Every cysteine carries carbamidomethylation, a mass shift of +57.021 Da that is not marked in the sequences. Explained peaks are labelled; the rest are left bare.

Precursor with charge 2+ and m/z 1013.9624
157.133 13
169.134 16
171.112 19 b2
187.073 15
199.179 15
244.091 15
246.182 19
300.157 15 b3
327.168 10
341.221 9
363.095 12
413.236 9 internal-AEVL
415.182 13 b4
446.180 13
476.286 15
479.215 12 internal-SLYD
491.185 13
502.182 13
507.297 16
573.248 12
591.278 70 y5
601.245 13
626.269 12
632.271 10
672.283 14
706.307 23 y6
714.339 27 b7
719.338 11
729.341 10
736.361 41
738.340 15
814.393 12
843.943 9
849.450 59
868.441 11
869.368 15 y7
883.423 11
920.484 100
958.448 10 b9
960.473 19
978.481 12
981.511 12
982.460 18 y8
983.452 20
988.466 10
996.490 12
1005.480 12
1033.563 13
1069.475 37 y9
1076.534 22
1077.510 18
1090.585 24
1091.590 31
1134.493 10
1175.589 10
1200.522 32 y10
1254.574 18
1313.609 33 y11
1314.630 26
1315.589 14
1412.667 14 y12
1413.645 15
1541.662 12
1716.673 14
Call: IGEDAEVLMSLYDPMESK
Confidence in the match: 90%
Also possible: none in contention
Calculated mass: 2025.9275 Da
Mass error: -8.5 ppm
Intensity explained: 29%
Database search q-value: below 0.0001
Protein's organism: Cricetulus griseus
Stretches of unproven order: I1-G2, A5-E6, P14-K18
Likely interfering peptide: GILGYTEDQVVSCDFNSDSHSSTFDAGAGIALNDNFVK, charge 4, m/z 1013.46; its peaks: y2 246.182, y6 736.361, y8 920.484, y9 1033.563, y10 1090.585, b11 1175.589

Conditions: The specimen is from Cricetulus griseus. Digestion protease: trypsin. Fragmentation by HCD; spectra measured on Orbitrap Eclipse.